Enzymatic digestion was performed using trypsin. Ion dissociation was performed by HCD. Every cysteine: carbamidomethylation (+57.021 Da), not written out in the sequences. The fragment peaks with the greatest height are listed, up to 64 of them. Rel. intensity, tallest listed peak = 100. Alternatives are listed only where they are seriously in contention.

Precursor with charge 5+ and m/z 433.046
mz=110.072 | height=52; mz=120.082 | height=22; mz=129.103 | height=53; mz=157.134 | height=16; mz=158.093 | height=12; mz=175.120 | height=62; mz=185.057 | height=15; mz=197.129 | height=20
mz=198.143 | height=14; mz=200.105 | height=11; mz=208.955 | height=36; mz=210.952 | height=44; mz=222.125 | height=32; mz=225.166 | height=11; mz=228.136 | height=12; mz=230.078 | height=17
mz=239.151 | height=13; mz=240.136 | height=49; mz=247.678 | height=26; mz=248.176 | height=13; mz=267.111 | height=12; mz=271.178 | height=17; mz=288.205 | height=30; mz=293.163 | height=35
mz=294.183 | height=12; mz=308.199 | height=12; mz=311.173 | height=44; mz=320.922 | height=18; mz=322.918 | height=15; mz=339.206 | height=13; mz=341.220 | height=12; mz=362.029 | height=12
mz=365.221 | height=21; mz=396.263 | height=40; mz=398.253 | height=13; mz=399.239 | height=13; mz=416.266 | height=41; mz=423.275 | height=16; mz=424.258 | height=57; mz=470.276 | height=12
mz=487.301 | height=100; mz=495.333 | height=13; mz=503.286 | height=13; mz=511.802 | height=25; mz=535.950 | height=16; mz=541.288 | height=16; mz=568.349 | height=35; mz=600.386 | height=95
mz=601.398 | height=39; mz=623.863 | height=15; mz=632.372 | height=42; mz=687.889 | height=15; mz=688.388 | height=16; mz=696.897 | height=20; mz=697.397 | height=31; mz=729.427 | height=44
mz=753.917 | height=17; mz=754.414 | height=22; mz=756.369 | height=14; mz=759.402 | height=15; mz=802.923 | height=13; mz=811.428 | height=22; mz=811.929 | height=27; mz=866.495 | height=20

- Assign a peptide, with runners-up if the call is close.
  QKALVDNEQLRHELAQLR
Match confidence: 0.99
Other possibilities: none close

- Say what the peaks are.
  110.072 (immonium H); 120.082 (b2-H2O++); 158.093 (y1-NH3); 175.120 (y1); 200.105 (internal AQ); 230.078 (internal DN); 239.151 (b2-H2O); 240.136 (b2-NH3); 267.111 (internal HE); 271.178 (y2-NH3); 288.205 (y2); 311.173 (b3-NH3); 365.221 (y6++); 398.253 (y3-H2O); 399.239 (y3-NH3); 416.266 (y3); 423.275 (b4-H2O); 424.258 (b4-NH3); 470.276 (y4-NH3); 487.301 (y4); 503.286 (y8-NH3++); 511.802 (y8++); 541.288 (y13+++); 568.349 (y9++); 600.386 (y5); 623.863 (y10-NH3++); 632.372 (y10++); 687.889 (y11-H2O++); 688.388 (y11-NH3++); 696.897 (y11++); 697.397 (y11++ 13C); 729.427 (y6); 753.917 (y12++); 754.414 (y12++ 13C); 802.923 (y13-NH3++); 811.428 (y13++); 811.929 (y13++ 13C); 866.495 (y7)

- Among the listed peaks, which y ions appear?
  y1, y2, y3, y4, y5, y6, y7, y8, y9, y10, y11, y12 and y13.

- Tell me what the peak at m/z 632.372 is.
  The peak at m/z 632.372 is assigned to y10++, which represents the last 10 residues (QLRHELAQLR), charge 2+.

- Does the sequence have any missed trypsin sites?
  Uncut after K2 and R11; total 2.

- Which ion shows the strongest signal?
  Peak at m/z 487.301, assigned y4: the last 4 residues (AQLR), charge 1+.